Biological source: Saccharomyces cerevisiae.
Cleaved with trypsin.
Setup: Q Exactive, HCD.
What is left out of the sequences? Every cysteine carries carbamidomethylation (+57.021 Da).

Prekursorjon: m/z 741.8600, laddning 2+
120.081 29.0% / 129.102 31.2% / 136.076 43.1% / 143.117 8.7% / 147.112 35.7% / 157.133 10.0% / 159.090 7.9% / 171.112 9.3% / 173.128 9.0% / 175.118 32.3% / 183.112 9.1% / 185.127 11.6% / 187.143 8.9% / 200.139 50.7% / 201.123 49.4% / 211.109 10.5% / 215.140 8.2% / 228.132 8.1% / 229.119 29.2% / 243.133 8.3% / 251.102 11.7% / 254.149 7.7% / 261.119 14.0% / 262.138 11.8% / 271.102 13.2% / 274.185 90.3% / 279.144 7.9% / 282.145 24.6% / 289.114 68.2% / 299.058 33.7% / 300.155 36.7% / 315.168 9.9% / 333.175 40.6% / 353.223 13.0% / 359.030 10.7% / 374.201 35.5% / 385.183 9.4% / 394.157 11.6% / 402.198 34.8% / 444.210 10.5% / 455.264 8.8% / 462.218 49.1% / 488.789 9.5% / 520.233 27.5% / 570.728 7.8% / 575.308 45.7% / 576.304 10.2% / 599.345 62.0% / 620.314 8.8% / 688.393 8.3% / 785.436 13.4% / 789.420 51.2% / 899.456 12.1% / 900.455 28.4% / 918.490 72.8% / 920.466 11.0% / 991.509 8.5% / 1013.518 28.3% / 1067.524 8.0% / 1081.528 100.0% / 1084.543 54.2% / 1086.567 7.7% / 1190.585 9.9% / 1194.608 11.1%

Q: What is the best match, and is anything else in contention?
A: SSNLYETIIEADK (fairly high, 90%)

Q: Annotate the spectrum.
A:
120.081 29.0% unknown / 129.102 31.2% y1-H2O / 136.076 43.1% immonium Y / 143.117 8.7% unknown / 147.112 35.7% y1 / 157.133 10.0% unknown / 159.090 7.9% unknown / 171.112 9.3% unknown / 173.128 9.0% unknown / 175.118 32.3% unknown / 183.112 9.1% unknown / 185.127 11.6% unknown / 187.143 8.9% int TI-CO / 200.139 50.7% int NL-CO / 201.123 49.4% unknown / 211.109 10.5% unknown / 215.140 8.2% int TI / 228.132 8.1% int NL / 229.119 29.2% unknown / 243.133 8.3% int IE / 251.102 11.7% unknown / 254.149 7.7% unknown / 261.119 14.0% a3 / 262.138 11.8% y2 / 271.102 13.2% b3-H2O / 274.185 90.3% unknown / 279.144 7.9% unknown / 282.145 24.6% unknown / 289.114 68.2% b3 / 299.058 33.7% unknown / 300.155 36.7% unknown / 315.168 9.9% y3-H2O / 333.175 40.6% y3 / 353.223 13.0% unknown / 359.030 10.7% unknown / 374.201 35.5% a4 / 385.183 9.4% unknown / 394.157 11.6% int YET / 402.198 34.8% b4 / 444.210 10.5% y4-H2O / 455.264 8.8% unknown / 462.218 49.1% y4 / 488.789 9.5% unknown / 520.233 27.5% unknown / 570.728 7.8% unknown / 575.308 45.7% y5 / 576.304 10.2% unknown / 599.345 62.0% unknown / 620.314 8.8% unknown / 688.393 8.3% y6 / 785.436 13.4% unknown / 789.420 51.2% y7 / 899.456 12.1% unknown / 900.455 28.4% y8-H2O / 918.490 72.8% y8 / 920.466 11.0% unknown / 991.509 8.5% unknown / 1013.518 28.3% unknown / 1067.524 8.0% unknown / 1081.528 100.0% y9 / 1084.543 54.2% unknown / 1086.567 7.7% unknown / 1190.585 9.9% unknown / 1194.608 11.1% y10

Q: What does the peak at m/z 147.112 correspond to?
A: The ion y1 accounts for m/z 147.112: the last residue (K), charge 1+.

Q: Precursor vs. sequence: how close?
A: The calculated m/z equals 741.8698; accordingly, the error equals -13.1 ppm.

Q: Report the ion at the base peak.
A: m/z 1081.528 is y9: the last 9 residues (YETIIEADK), charge 1+.